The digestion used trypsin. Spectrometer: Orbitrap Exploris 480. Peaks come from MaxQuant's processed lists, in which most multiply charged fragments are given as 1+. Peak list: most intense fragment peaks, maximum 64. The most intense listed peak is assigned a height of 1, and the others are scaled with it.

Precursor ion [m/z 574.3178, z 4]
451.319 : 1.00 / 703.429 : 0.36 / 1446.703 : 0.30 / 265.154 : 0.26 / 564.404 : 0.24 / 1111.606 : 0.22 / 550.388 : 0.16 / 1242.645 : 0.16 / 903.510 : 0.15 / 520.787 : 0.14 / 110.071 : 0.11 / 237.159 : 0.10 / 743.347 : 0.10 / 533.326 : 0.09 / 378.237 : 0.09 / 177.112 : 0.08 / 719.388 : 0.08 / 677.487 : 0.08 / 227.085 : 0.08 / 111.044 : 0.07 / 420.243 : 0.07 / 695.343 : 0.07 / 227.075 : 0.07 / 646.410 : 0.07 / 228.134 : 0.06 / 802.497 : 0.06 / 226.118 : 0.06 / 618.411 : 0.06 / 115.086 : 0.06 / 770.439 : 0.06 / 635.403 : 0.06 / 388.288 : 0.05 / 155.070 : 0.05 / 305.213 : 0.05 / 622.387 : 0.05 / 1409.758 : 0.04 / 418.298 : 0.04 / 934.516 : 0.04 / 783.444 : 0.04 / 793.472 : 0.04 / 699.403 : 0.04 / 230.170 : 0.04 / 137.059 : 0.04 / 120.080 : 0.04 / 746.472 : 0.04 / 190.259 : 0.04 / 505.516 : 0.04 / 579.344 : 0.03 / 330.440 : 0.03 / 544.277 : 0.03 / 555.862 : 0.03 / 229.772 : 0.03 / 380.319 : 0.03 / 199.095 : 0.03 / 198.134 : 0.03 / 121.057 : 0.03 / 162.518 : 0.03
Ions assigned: {"451.32": "y1 +K[TMTpro]", "550.39": "y2 +V", "418.30": "b1 +[TMTpro]-L", "533.33": "b2 +D", "719.39": "b4 +AD", "903.51": "b6 +IA", "520.79": "b7^2 +H", "1111.61": "b8 +A", "1242.65": "b9 +M", "695.34": "b10^2 +M[Oxidation]", "1446.70": "b11 +G", "228.13": "internal-LN", "110.07": "immonium H", "305.21": "whole tag"}
Potential peptides:
* [TMTpro]-LDADIAHAMM[Oxidation]GLNAVK[TMTpro] (good, 85%)
* [TMTpro]-LDADIAHAM[Oxidation]MGLNAVK[TMTpro] (speculative, 15%)
Elemental formula: C87[13C]14H170N22[15N]4O29S2
Calculated monoisotopic mass: 2293.2420 Da
Error: +0.1 ppm